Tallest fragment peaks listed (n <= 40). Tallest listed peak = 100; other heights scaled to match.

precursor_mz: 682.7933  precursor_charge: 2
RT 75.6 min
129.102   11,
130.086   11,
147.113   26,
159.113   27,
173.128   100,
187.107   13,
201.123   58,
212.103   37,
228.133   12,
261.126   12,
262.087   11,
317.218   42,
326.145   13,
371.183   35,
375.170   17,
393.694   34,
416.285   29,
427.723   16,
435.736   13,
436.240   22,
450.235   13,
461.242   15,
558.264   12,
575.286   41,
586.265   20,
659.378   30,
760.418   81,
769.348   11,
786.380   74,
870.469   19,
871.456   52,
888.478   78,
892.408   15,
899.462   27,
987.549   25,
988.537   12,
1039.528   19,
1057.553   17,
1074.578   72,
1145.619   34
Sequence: EDDLDSWDLEK (60%)
Precursor neutral mass: 1363.572 Da
Matched peaks:
129.102   11 <y1-H2O>,
130.086   11 <y1-NH3>,
147.113   26 <y1>,
159.113   27 <none>,
173.128   100 <none>,
187.107   13 <none>,
201.123   58 <none>,
212.103   37 <none>,
228.133   12 <none>,
261.126   12 <none>,
262.087   11 <none>,
317.218   42 <none>,
326.145   13 <none>,
371.183   35 <none>,
375.170   17 <none>,
393.694   34 <none>,
416.285   29 <none>,
427.723   16 <none>,
435.736   13 <none>,
436.240   22 <none>,
450.235   13 <none>,
461.242   15 <none>,
558.264   12 <none>,
575.286   41 <none>,
586.265   20 <none>,
659.378   30 <none>,
760.418   81 <none>,
769.348   11 <none>,
786.380   74 <none>,
870.469   19 <none>,
871.456   52 <none>,
888.478   78 <none>,
892.408   15 <y7>,
899.462   27 <none>,
987.549   25 <none>,
988.537   12 <none>,
1039.528   19 <none>,
1057.553   17 <none>,
1074.578   72 <none>,
1145.619   34 <none>
Likely co-fragmented peptide: TVLM(ox)NPNIASVQTNEVGLK (3+, m/z 682.03): 201.12 b2; 317.22 y3; 416.29 y4; 461.24 b4; 575.29 b5; 760.42 y7; 786.38 b7; 888.48 y8; 899.46 b8; 987.55 y9; 1074.58 y10; 1145.62 y11

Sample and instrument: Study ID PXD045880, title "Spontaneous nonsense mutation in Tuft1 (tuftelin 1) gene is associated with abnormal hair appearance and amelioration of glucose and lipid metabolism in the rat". The analysed material came from Rattus norvegicus. Recorded for this sample: strain: BXH6 recombinant inbred; material: liver; genotype: wild type. The protease here was trypsin. Fragmentation by HCD; spectra measured on Orbitrap Exploris 480.